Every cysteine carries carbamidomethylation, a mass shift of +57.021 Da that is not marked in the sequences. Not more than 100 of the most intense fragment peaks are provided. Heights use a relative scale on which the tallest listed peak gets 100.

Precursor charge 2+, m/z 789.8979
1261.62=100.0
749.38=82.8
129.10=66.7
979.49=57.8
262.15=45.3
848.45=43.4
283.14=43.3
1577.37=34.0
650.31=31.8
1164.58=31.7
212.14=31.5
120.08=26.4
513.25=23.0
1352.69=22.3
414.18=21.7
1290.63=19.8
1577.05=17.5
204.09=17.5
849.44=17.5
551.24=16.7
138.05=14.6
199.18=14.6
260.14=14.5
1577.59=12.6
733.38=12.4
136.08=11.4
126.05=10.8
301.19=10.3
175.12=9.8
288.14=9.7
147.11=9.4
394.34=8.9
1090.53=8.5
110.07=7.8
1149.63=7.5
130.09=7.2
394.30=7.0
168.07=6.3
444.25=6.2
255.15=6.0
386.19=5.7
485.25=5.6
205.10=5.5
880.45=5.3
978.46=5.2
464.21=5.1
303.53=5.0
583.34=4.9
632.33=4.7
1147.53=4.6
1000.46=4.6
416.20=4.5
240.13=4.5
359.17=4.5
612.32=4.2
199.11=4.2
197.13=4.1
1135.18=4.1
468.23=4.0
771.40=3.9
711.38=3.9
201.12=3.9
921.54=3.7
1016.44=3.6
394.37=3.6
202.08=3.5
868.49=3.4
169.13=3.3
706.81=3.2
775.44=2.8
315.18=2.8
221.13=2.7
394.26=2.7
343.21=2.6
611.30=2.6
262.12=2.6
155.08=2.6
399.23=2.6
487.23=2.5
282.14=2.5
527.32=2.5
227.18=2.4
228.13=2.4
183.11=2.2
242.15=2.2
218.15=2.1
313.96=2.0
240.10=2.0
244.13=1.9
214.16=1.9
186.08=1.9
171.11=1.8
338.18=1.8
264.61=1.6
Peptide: FGIPGQMVVVSSDSR (99%)
Modified residues: none | Formula: C68H111N19O22S | Precursor error: -3.8 ppm | Matched intensity: 50% | Protein match: HECT-type E3 ubiquitin transferase (A0A3Q0KSC8) | Measured neutral mass: 1577.781 Da | Residues whose order the peaks leave open: F1-G2, G5-Q6, S12-D13
Identified fragments:
immonium F: 120.08
internal-PG: 155.08
internal-GI: 171.11
y1: 175.12
b2: 205.10
y2: 262.15
internal-PGQ: 283.14
internal-QMV: 359.17
internal-PGQM: 414.18
internal-GQMV: 416.20
y4: 464.21
internal-PGQMV: 513.25
y5: 551.24
internal-PGQMVV: 612.32
y6: 650.31
y7: 749.38
y8: 848.45
y9: 979.49
y10-NH3: 1090.53
y11: 1164.58
y12: 1261.62

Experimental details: The sample analysed here came from Schistosoma mansoni. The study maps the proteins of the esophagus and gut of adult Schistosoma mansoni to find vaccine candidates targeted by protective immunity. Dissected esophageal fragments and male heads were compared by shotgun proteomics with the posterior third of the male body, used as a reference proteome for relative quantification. Recorded for this sample: material: esophageal fragment; time: adult, 45 days after mouse infection. The proteins were cleaved with trypsin.